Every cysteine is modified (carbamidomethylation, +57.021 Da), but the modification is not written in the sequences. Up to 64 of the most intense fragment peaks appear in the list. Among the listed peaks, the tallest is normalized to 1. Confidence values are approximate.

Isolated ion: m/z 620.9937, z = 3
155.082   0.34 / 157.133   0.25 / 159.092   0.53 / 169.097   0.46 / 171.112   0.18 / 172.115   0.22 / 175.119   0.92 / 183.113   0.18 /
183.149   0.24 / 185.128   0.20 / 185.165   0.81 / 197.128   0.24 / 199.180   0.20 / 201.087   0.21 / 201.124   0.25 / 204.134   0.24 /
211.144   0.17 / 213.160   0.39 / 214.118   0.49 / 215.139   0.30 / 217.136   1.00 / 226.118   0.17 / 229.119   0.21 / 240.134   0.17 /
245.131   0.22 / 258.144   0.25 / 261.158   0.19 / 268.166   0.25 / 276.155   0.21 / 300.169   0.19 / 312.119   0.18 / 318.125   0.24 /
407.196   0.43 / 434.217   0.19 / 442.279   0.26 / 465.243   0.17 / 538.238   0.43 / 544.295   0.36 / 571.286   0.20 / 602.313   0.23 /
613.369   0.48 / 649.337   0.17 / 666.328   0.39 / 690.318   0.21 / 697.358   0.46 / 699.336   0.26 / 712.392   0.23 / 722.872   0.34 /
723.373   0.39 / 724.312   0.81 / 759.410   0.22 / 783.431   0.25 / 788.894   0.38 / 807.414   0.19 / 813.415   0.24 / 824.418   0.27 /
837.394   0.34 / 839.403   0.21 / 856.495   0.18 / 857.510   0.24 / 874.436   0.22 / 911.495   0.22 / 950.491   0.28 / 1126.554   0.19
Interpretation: VINKDAAAQLIWMMEK [99%]
Mods: none
Molecular formula: C83H137N21O23S2
Calculated monoisotopic mass: 1859.9638 Da
Error: -2.4 ppm
Explained intensity: 31%
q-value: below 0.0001
Taxon: Ruegeria pomeroyi
Neutral mass: 1859.959 Da
Peak identities:
- immonium W, 159.09
- a2, 185.17
- b2, 213.16
- internal AAA, 214.12
- y2-H2O, 258.14
- y2, 276.16
- y3, 407.20
- y4, 538.24
- internal LIWM, 544.30
- b7, 712.39
- y5, 724.31
- b8, 783.43
- y6, 837.39
- b9, 911.50
- y7, 950.49

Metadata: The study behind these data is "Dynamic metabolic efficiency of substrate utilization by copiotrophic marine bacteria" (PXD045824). The study covers Alteromonas macleodii and Ruegeria pomeroyi DSS-3. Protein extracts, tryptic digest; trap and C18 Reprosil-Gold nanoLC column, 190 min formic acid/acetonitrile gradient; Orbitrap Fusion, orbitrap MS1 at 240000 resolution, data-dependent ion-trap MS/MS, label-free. Recorded for this sample: strain: DSS-3; material: cells; medium: glucose + acetate. Cleavage enzyme: trypsin. What were the spectra measured on? Orbitrap Fusion.